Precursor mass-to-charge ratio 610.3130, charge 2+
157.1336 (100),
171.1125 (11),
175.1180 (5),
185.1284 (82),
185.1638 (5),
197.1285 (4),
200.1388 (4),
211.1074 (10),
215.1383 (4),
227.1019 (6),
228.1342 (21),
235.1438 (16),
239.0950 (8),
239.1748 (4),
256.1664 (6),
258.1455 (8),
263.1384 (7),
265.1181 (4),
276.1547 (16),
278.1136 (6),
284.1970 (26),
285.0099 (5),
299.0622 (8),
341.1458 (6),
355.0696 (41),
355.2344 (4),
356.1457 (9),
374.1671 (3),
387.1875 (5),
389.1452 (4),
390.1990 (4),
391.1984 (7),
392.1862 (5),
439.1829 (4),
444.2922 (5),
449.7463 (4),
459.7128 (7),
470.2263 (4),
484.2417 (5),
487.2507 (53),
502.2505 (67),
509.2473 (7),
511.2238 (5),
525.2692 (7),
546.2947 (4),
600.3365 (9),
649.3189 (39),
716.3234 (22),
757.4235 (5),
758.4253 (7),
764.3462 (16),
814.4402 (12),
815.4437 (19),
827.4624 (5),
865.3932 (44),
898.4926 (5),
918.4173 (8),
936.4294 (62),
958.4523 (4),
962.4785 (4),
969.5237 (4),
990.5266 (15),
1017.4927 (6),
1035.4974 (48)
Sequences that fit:
#1 AIVATDFPEEK, probability 99%
Formula: C55H86N12O19
Theoretical neutral mass: 1218.6132 Da
Neutral mass: 1218.611 Da
Termini: one end was not made by the enzyme
Fragment assignments: a2 157.1336, int VA 171.1125, b2 185.1284, int PE 227.1019, y2-H2O 258.1455, y2 276.1547, b3 284.1970, b4 355.2344, int PEE 356.1457, y6-NH3²⁺ 374.1671, y3-H2O 387.1875, y8-H2O²⁺ 459.7128, y4-H2O 484.2417, y4 502.2505, y9-H2O²⁺ 509.2473, y5 649.3189, y6 764.3462, y7 865.3932, y8-H2O 918.4173, y8 936.4294, y9-H2O 1017.4927, y9 1035.4974

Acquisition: Sampled organism(s): Aquifex aeolicus. The sample: strain: VF5; material: cells; medium: SME mineral medium with thiosulfate under H2/CO2; time: late exponential phase; extract: total protein extract (5% SDS), S-Trap digestion. Proteins were cut into peptides with trypsin. The peptide ions were fragmented by HCD; the mass spectrometer was Q Exactive.